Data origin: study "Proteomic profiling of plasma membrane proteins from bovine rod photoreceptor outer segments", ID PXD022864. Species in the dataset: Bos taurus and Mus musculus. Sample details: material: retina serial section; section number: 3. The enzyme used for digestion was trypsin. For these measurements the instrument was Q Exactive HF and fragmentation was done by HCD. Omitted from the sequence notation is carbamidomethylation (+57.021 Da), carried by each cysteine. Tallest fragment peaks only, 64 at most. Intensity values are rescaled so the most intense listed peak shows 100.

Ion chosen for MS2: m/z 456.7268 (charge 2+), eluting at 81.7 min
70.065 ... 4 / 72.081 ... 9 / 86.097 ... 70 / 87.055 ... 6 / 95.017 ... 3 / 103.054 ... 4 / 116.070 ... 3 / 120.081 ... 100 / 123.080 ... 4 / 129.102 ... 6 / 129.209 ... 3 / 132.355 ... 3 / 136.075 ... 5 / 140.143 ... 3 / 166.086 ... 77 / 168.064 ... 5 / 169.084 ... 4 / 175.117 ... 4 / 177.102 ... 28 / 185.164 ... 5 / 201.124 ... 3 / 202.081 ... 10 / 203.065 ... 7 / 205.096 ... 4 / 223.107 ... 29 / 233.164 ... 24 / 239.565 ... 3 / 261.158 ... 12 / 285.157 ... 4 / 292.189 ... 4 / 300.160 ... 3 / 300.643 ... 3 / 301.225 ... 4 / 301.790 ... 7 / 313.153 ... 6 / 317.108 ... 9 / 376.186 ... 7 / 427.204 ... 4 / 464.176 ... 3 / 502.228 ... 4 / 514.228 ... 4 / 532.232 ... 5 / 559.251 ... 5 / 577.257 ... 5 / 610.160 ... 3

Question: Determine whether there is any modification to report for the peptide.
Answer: No, none to report.

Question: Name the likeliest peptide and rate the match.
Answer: FLDSNIGF
Assignment confidence: 95%

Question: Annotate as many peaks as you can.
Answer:
ion	m/z
y1 +F	166.086
y2 +G	223.107
b2 +FL	261.158
b3 +D	376.186
b5 +SN	577.257
y2-H2O	205.096
b5-H2O	559.251
a2	233.164
internal-SN	202.081
internal-DS	203.065
internal-NIG	285.157
internal-DSN	317.108
imm. L/I	86.097
imm. N	87.055
imm. F	120.081